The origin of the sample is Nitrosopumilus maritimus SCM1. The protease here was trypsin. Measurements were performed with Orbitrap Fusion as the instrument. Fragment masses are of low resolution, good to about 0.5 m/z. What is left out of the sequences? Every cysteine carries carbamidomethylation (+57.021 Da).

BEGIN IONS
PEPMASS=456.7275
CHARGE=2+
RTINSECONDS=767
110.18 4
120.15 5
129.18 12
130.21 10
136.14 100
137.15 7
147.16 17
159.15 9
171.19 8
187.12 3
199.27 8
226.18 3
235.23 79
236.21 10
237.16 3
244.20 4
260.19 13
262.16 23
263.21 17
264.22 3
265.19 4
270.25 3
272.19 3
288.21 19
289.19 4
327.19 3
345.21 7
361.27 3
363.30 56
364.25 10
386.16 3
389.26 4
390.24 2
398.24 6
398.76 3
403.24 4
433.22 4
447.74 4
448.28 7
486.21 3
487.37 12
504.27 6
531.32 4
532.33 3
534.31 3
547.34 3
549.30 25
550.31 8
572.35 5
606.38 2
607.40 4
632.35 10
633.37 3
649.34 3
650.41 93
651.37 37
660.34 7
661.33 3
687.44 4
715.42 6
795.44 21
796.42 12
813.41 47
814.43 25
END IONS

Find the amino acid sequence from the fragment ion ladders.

The precursor sits at m/z 456.7275 with charge 2+, so the neutral mass is 911.440 Da.

y series | from C-terminus | start H2O + H+ (19.018):
y1 147.16: +128.14 = K/Q
y2 262.16: +115.00 = D
y3 363.30: +101.14 = T
y4 549.30: +186.00 = W
y5 650.41: +101.11 = T
y6 813.41: +163.00 = Y
Between the last y ion and the whole peptide (MH+): 99.04 = V

Starting from a proton (1.007), the b series reads from the N-terminus:
b2 263.21: +262.20 = possibly D + F, or D + M(+15.99), or M + M, or V + Y
b3 364.25: +101.04 = T

Matched to VYTWTDK, 911.439 Da calc. The steps do not tell K from Q, so the letters chosen there are not shown by the ladders.

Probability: 99%
Peak labels:
y1-H2O	129.18
immonium Y	136.14
y1	147.16
immonium W	159.15
a2	235.23
y2-H2O	244.20
y2	262.16
b2	263.21
y3-H2O	345.21
y3	363.30
b3	364.25
y4-H2O	531.32
y4	549.30
y5-H2O	632.35
y5	650.41
y6-H2O	795.44
y6	813.41
y6 13C	814.43